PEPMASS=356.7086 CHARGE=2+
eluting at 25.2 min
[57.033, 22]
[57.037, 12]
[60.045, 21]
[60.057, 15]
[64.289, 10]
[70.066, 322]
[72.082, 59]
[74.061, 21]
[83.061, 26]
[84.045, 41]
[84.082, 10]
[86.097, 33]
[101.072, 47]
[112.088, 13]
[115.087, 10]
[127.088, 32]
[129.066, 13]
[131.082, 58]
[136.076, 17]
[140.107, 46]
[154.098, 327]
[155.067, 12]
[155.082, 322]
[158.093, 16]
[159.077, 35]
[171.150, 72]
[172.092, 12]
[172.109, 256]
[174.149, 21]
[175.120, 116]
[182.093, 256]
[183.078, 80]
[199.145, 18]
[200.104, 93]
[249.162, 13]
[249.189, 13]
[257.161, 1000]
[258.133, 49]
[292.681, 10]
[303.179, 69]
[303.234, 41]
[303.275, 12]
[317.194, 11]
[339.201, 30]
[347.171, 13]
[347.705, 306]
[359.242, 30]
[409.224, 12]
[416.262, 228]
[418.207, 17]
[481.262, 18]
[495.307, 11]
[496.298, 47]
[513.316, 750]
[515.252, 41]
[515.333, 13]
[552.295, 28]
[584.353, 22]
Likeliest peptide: AGAPGK(+56.03)R 55%; AGAGPK(+56.03)R 20%
Measured neutral mass: 711.403 Da
Peak annotations for the leading candidate: y(1) at 175.120 | y(2) at 359.242 | y(3) at 416.262 | y(4) at 513.316 | y(4)^2 at 257.161 | y(5) at 584.353 | y(5)^2 at 292.681 | b(2) at 129.066 | b(3) at 200.104 | y(1)-NH3 at 158.093 | y(4)-H2O at 495.307 | b(3)-H2O at 182.093 | a(2) at 101.072 | a(3) at 172.109 | p-H2O^2 at 347.705 | internal PG-CO at 127.088 | internal PG at 155.082 | internal PGK(+56.03) at 339.201 | immonium P at 70.066 | immonium R-NH3 at 112.088

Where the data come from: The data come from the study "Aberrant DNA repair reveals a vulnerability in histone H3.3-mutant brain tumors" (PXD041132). The sample is from Homo sapiens. The sample: strain: U2OS; material: cells (histone gel bands from total extract). Proteins were proteolysed with trypsin. Instrument: Q Exactive HF (fragmentation by HCD).